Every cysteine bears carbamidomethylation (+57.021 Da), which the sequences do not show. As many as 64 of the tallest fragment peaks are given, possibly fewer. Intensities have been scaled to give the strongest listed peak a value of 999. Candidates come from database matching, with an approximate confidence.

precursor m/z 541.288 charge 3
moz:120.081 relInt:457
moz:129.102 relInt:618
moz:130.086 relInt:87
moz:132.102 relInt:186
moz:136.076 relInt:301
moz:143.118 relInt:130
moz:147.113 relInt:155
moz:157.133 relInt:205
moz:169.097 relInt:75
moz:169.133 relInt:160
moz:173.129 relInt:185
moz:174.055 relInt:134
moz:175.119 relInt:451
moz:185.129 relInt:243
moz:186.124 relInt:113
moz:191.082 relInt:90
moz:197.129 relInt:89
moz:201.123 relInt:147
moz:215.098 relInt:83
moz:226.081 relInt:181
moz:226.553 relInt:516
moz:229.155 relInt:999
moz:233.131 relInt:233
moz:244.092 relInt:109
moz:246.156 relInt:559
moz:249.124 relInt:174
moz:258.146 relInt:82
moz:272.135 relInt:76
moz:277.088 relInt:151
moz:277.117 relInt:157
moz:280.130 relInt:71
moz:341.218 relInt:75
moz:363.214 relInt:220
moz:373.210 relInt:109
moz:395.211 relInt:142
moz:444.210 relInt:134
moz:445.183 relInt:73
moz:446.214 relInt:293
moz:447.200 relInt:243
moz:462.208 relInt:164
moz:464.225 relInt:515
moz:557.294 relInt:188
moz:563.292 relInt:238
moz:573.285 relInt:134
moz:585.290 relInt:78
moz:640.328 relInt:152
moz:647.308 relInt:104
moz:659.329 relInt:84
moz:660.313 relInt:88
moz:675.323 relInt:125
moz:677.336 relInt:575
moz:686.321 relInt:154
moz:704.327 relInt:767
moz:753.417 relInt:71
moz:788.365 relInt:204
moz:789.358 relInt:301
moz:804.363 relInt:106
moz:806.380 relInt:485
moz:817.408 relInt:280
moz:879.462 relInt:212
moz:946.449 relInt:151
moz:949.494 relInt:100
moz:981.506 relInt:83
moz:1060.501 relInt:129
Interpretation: FEVTPVEGVYKPEK
Estimated confidence: 0.90
Molecular formula: C76H116N16O23
Theoretical neutral mass: 1620.8399 Da
Cleavages seen: 4 of 13
Source protein: DUF1015 domain-containing protein (Ferpe_0324, H9UAC2)
Protein positions: 277-290
Precursor neutral mass: 1620.842 Da
Order not fixed by the main ion series: F1-E2, V3-V6, E7-K11, P12-E13
Peak assignments: imm F (120.081), y1-18 (129.102), y1-17 (130.086), imm Y (136.076), y1 (147.113), a2 (249.124), y2-18 (258.146), b2 (277.117), y3 (373.210), y8 (949.494)

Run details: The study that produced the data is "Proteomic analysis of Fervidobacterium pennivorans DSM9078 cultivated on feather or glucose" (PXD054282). Sample species: Fervidobacterium pennivorans DSM 9078. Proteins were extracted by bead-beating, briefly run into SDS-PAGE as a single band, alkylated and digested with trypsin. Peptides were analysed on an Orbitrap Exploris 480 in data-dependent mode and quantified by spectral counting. Sample conditions: strain: DSM 9078; genome: CP003260. Digestion: trypsin. The instrument in this experiment was Orbitrap Exploris 480.